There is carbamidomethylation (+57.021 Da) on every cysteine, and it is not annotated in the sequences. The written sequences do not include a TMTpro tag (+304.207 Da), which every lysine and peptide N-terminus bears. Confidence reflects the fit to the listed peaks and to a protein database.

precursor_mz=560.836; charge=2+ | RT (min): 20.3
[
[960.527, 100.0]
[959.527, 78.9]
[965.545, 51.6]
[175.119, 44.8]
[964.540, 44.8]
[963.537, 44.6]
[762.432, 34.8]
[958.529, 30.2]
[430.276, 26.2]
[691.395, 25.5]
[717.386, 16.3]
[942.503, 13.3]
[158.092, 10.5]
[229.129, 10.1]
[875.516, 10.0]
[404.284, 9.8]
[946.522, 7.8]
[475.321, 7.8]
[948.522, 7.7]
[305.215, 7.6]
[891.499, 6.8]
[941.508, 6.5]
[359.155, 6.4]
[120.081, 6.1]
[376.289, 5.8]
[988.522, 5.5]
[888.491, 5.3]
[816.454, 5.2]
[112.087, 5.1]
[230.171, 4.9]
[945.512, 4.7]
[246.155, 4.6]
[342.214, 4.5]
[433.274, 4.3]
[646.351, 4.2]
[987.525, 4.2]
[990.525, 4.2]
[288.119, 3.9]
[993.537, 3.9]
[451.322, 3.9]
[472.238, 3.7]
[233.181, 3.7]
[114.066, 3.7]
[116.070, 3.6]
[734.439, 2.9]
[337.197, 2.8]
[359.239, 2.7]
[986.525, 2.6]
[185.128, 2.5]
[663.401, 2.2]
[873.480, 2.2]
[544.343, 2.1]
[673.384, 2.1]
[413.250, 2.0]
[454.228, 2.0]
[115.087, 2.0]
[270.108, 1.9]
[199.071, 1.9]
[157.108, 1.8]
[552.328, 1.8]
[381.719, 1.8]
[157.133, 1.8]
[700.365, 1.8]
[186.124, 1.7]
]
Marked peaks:
  175.12 y(1)+ +R
  246.16 y(2)+ +A
  359.24 y(3)+ +L
  430.28 y(4)+ +A
  646.35 y(6)+ +SE
  717.39 y(7)+ +A
  404.28 b(1)+ +V
  475.32 b(2)+ +A
  691.40 b(4)+ +SE
  762.43 b(5)+ +A
  875.52 b(6)+ +L
  157.11 y(1)-H2O+
  158.09 y(1)-NH3+
  229.13 y(2)-NH3+
  342.21 y(3)-NH3+
  413.25 y(4)-NH3+
  700.37 y(7)-NH3+
  544.34 b(3)-H2O+
  673.38 b(4)-H2O+
  376.29 a(1)+
  663.40 a(4)+
  734.44 a(5)+
  552.33 precursor-NH3++
  270.11 internal-ASE-H2O
  288.12 internal-ASE
  359.16 internal-ASEA
  112.09 imm R-NH3
  305.22 whole tag
Top candidate: VASEALAR, high
PTMs: only the fixed ones
Elemental formula: C42[13C]7H86N12[15N]2O15
Monoisotopic mass: 1119.6573 Da
Intensity explained: 35%
Protein: Inositol polyphosphate 1-phosphatase (INPP1, P49441)
Precursor neutral mass: 1119.657 Da

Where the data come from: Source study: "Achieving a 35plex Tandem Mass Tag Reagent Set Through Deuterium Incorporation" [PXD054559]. The biological material was derived from Homo sapiens. Sample conditions: material: cells. Proteolysis was carried out with trypsin. Fragment ions were generated by HCD.